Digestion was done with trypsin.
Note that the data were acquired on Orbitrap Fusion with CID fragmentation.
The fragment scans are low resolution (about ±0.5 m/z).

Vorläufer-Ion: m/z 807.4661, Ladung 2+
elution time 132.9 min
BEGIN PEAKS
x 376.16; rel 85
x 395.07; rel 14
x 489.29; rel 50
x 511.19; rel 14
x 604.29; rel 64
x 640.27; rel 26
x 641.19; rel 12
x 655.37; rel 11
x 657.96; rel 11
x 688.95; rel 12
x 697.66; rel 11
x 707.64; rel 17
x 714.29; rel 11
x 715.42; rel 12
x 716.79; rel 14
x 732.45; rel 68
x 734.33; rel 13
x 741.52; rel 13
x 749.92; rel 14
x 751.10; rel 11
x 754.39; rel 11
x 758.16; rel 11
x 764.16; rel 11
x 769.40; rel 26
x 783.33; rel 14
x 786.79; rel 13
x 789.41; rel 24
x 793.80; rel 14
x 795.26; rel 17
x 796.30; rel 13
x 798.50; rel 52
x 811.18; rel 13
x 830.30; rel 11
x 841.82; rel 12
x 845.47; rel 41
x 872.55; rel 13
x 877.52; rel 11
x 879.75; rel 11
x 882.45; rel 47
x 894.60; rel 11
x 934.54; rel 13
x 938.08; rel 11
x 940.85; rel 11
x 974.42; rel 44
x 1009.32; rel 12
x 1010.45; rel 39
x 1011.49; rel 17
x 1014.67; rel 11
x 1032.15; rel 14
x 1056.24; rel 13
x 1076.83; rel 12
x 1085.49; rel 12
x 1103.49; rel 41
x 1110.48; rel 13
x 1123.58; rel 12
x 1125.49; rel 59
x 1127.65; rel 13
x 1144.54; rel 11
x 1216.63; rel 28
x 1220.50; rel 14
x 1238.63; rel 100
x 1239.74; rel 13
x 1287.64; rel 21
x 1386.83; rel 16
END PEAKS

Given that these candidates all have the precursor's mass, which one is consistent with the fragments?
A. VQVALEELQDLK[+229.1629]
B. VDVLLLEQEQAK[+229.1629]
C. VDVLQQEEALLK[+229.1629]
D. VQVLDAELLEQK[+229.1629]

Option A: VQVALEELQDLK[+229.1629]. For the b and y ions, the match counts are 18 for A, 3 for B, 5 for C and 6 for D.

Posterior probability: 0.99
Explained peaks: b11 at 1238.63; y1 at 376.16; y4 at 732.45; y3 at 604.29; b10 at 1125.49; precursor-H2O^2 at 798.50; y2 at 489.29; b8 at 882.45; y6 at 974.42; y5 at 845.47; y7 at 1103.49; b9 at 1010.45; y8 at 1216.63; b6 at 640.27; b7 at 769.40; y9 at 1287.64; b9 iso1 at 1011.49; y10 at 1386.83; b5 at 511.19; b11-H2O at 1220.50; b11 iso1 at 1239.74; y7-H2O at 1085.49; b6 iso1 at 641.19